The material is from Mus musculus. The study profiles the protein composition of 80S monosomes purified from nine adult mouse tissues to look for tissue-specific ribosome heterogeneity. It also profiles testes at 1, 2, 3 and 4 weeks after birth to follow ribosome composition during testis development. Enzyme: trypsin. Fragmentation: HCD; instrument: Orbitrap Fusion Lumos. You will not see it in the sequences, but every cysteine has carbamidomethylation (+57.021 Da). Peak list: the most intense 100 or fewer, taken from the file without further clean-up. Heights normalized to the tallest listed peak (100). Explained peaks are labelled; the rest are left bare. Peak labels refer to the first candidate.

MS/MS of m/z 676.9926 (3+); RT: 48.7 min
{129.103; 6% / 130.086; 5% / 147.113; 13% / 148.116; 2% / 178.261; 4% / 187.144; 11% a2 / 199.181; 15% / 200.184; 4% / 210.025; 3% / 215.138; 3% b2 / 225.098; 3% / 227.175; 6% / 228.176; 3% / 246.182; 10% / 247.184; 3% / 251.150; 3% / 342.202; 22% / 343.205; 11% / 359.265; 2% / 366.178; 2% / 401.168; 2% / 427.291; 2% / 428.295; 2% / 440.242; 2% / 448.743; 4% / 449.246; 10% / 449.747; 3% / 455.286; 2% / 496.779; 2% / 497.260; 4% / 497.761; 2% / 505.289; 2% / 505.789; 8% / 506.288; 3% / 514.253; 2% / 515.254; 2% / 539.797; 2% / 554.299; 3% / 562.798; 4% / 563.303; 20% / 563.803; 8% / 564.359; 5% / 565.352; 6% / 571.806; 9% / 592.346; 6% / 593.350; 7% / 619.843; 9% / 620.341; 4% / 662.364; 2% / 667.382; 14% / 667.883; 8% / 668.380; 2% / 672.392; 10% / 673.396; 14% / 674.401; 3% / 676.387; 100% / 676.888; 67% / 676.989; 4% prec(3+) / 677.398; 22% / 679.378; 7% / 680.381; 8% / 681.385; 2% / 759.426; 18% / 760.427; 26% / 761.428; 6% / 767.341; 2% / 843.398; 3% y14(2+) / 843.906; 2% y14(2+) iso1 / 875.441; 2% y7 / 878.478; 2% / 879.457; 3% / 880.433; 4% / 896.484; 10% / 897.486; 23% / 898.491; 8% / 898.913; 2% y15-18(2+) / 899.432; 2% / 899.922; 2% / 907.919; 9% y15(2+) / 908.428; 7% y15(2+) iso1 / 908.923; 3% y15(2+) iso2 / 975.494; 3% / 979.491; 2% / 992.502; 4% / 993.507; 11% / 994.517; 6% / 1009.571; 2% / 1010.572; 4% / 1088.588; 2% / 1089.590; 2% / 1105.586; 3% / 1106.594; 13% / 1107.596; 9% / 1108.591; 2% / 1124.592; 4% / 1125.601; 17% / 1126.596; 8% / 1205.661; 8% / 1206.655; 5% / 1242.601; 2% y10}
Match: TLEDEAKTHEAQIQEMR (fairly confident)
Elemental formula: C83H137N25O32S
Monoisotopic mass: 2027.9582 Da
Mass error: -1.1 ppm
Matched intensity: 6%
Bond coverage: 4 of 16
Source protein: Myosin-9 (Myh9, Q8VDD5)
Species: Mus musculus
Observed mass: 2027.956 Da
Order taken from the database: T1-L2, D4-K7, T8-E10, A11-R17